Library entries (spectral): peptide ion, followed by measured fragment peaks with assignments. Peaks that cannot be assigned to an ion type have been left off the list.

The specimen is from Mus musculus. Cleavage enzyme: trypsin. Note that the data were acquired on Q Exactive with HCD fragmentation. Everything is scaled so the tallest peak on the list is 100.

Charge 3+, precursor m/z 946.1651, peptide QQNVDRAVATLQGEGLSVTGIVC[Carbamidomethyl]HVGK
1680.8835, 7 = b16; 1640.8510, 8 = y16;
1623.8334, 9 = y16-NH3; 1512.7844, 39 = y15;
1510.7605, 11 = b14; 1455.7748, 11 = y14;
1326.7261, 41 = y13; 1324.7029, 25 = b12;
1317.1803, 9 = b25²⁺; 1308.6743, 12 = b25-NH3²⁺;
1307.6771, 10 = b12-NH3; 1290.6844, 9 = y25²⁺;
1196.6448, 34 = b11; 1179.6150, 11 = b11-NH3;
1156.6173, 96 = y11; 1126.6091, 9 = y22²⁺;
1083.5687, 19 = b10; 1069.5842, 44 = y10;
1066.5364, 17 = b10-NH3; 982.5084, 28 = b9;
976.0107, 9 = b19-NH3²⁺; 970.5146, 100 = y9;
965.4769, 17 = b9-NH3; 953.4976, 9 = y9-NH3;
940.4930, 70 = precursor-NH3³⁺; 940.1676, 33 = precursor-H2O³⁺;
924.9863, 9 = b18-H2O²⁺; 911.4695, 40 = b8;
894.4423, 22 = b8-NH3; 875.4525, 24 = b17-H2O²⁺;
869.4672, 63 = y8; 840.9407, 9 = b16²⁺;
831.9322, 9 = b16-H2O²⁺; 784.3969, 31 = b15²⁺;
775.8833, 15 = b15-NH3²⁺; 775.3923, 17 = b15-H2O²⁺;
756.8895, 19 = y15²⁺; 755.8832, 13 = b14²⁺;
747.3738, 13 = b14-NH3²⁺; 746.8808, 10 = b14-H2O²⁺;
728.3786, 10 = y14²⁺; 699.3621, 29 = y6;
691.3654, 9 = b13²⁺; 682.8546, 10 = b13-NH3²⁺;
682.3627, 9 = b13-H2O²⁺; 663.8638, 17 = y13²⁺;
662.8552, 12 = b12²⁺; 653.8480, 13 = b12-H2O²⁺;
635.3549, 7 = y12²⁺; 600.2949, 27 = y5;
589.8209, 10 = b11-H2O²⁺; 578.8093, 13 = y11²⁺;
542.2796, 17 = b10²⁺; 533.2782, 21 = b10-H2O²⁺;
485.7619, 7 = y9²⁺; 440.2642, 16 = y4;
372.1522, 7 = QGEG internal; 303.2041, 11 = y3;
272.1613, 9 = VAT internal; 257.1250, 7 = b2;
254.1509, 10 = VAT-H2O internal; 242.1500, 7 = LQ internal;
204.1343, 23 = y2
Estimated confidence: 0.99

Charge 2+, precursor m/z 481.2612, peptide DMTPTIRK
715.4473, 21 = y6; 614.4001, 100 = y5;
597.3759, 2 = y5-NH3; 596.3889, 2 = y5-H2O;
517.3452, 9 = y4; 472.2564, 16 = precursor-H2O²⁺;
468.2937, 1 = PTIR internal; 423.7489, 4 = y7²⁺;
416.2988, 2 = y3; 414.7420, 5 = y7-H2O²⁺;
358.2275, 34 = y6²⁺; 349.2219, 22 = y6-H2O²⁺;
348.1234, 16 = b3; 330.1128, 5 = b3-H2O;
307.7037, 30 = y5²⁺; 303.2131, 1 = y2;
247.0754, 61 = b2; 233.0951, 2 = MT internal;
229.0657, 2 = b2-H2O; 219.0804, 83 = a2;
205.1010, 2 = MT-CO internal; 199.1079, 4 = TP internal;
171.1128, 2 = TP-CO internal; 147.1133, 11 = y1;
130.0866, 5 = y1-NH3; 129.1027, 12 = y1-H2O;
104.0535, 3 = M immonium; 88.0404, 2 = a1;
86.0973, 57 = L/I immonium; 84.0816, 11 = K-NH3 immonium;
74.0610, 10 = T immonium; 70.0661, 9 = P immonium
Estimated confidence: 0.99